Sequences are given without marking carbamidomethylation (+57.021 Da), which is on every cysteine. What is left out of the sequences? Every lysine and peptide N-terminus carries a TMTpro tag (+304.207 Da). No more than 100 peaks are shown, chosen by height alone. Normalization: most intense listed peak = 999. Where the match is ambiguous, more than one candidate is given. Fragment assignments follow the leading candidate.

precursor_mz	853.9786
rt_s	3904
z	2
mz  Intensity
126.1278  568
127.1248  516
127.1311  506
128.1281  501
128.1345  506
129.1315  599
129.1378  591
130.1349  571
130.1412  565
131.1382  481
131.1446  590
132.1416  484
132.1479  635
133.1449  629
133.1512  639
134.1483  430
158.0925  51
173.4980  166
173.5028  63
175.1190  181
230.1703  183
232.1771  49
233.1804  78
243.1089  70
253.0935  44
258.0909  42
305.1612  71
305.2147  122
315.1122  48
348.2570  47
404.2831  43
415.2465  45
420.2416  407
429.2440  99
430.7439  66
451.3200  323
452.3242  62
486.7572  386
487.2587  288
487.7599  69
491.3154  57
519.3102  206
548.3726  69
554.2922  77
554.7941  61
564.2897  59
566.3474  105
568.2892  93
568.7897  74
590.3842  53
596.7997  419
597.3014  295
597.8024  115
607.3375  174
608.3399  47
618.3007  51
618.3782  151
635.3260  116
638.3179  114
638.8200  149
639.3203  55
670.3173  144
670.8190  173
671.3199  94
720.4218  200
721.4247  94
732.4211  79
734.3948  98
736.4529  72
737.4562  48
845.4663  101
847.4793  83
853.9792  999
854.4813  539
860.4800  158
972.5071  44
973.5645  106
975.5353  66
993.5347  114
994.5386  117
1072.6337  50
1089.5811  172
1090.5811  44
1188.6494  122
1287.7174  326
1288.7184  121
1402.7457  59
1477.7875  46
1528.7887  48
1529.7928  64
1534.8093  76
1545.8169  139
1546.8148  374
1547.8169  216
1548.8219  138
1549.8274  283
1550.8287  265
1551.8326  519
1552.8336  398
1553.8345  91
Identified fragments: tag reporter (126.1278); tag reporter (127.1248); tag reporter (127.1311); tag reporter (128.1281); tag reporter (128.1345); tag reporter (129.1315); tag reporter (129.1378); tag reporter (130.1349); tag reporter (130.1412); tag reporter (131.1382); tag reporter (131.1446); tag reporter (132.1416); tag reporter (132.1479); tag reporter (133.1449); tag reporter (133.1512); tag reporter (134.1483); y1-17 (158.0925); y1 (175.1190); internal GGQ (243.1089); y2-17 (305.1612); cleaved tag (305.2147); b1 (420.2416); a2 (491.3154); b2 (519.3102); y5 (564.2897); a3 (590.3842); y6-17 (618.3007); b3 (618.3782); y6 (635.3260); b4 (732.4211); y7 (734.3948); p-17^2 (845.4663); y8 (847.4793); p^2 (853.9792); p^2 isotope (854.4813); b5 (860.4800); b6 (973.5645); y9 (975.5353); b7 (1072.6337); y10 (1089.5811); y10 isotope (1090.5811); y11 (1188.6494); y12 (1287.7174); y12 isotope (1288.7184)
Top candidate: DVVNQLVAGGQFR, probability 99%
Modifications: only the fixed ones
Elemental formula: C69[13C]7H124N20[15N]2O22
Calculated mass: 1705.9436 Da
Intensity explained: 63%
Bonds covered: 9 of 12
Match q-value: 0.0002
Protein match: Synaptophysin (Syp, P07825)
Residues: 2-14
Order taken from the database: G9-F12

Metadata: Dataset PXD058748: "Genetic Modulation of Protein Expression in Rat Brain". Species: Rattus norvegicus. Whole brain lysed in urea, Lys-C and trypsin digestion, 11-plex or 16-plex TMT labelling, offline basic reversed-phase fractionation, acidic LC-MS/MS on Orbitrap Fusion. The sample: material: whole brain. The proteins underwent trypsin digestion. The instrument was Orbitrap Fusion, and the fragmentation method was HCD.